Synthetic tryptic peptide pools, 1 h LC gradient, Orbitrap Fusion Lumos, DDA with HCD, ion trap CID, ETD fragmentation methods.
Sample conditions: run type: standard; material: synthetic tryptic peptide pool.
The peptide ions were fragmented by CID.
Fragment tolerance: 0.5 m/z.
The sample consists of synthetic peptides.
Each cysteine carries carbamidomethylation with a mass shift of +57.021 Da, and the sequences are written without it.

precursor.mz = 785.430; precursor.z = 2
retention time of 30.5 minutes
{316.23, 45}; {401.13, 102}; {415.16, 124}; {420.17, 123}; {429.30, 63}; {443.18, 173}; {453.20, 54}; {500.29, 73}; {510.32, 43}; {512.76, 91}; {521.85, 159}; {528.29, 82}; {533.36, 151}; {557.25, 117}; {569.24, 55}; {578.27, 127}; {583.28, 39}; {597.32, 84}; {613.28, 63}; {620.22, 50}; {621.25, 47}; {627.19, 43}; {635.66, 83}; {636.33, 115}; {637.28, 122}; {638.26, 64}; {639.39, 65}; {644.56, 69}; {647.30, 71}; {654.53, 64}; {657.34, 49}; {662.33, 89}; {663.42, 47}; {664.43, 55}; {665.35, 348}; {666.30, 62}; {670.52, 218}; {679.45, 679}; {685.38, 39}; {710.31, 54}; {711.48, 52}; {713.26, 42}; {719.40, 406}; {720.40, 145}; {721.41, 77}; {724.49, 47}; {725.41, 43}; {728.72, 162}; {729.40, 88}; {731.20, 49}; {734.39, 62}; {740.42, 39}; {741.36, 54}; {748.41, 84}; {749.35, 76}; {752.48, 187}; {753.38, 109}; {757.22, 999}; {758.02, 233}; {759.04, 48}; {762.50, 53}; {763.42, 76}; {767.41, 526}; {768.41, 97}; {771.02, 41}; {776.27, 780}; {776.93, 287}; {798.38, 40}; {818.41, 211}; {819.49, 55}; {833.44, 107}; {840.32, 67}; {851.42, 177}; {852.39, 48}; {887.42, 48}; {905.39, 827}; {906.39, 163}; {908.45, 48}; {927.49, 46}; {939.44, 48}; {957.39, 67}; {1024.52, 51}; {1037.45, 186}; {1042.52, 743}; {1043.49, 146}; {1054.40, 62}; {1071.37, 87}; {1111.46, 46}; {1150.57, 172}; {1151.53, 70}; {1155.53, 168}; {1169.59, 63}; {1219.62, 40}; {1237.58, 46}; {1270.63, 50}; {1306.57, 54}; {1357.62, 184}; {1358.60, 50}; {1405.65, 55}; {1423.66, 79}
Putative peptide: IVSDLHSVGEISSVK
Estimated confidence: near certain
Formula: C68H116N18O24 | Calculated mass: 1568.8410 Da | Intensity explained: 60% | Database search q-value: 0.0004
Fragment ions: 905.39 (y9); 776.27 (p-H2O 2+); 1042.52 (y10); 679.45 (y13 2+); 719.40 (y7); 665.35 (b6); 818.41 (y8); 752.48 (b7); 1037.45 (b10); 1357.62 (y13); 851.42 (b8); 1150.57 (b11); 1155.53 (y11); 906.39 (y9 13C); 521.85 (y10 2+); 533.36 (y5); 1043.49 (y10 13C); 720.40 (y7 13C); 578.27 (y11 2+); 415.16 (b4); 420.17 (y4); 637.28 (a6); 636.33 (y12 2+); 753.38 (b7 13C); 833.44 (b8-H2O); 512.76 (y10-H2O 2+); 662.33 (y6); 528.29 (b5); 1423.66 (b14); 500.29 (a5); 647.30 (b6-H2O); 1151.53 (b11 13C); 734.39 (b7-H2O); 666.30 (b6 13C); 819.49 (y8 13C); 1405.65 (b14-H2O); 1306.57 (b13-H2O); 453.20 (y9 2+); 1024.52 (y10-H2O); 1358.60 (y13 13C); 1270.63 (y12); 887.42 (y9-H2O); 908.45 (b9); 852.39 (b8 13C); 663.42 (y6 13C); 1237.58 (b12); 316.23 (y3-NH3); 510.32 (b5-H2O); 1219.62 (b12-H2O)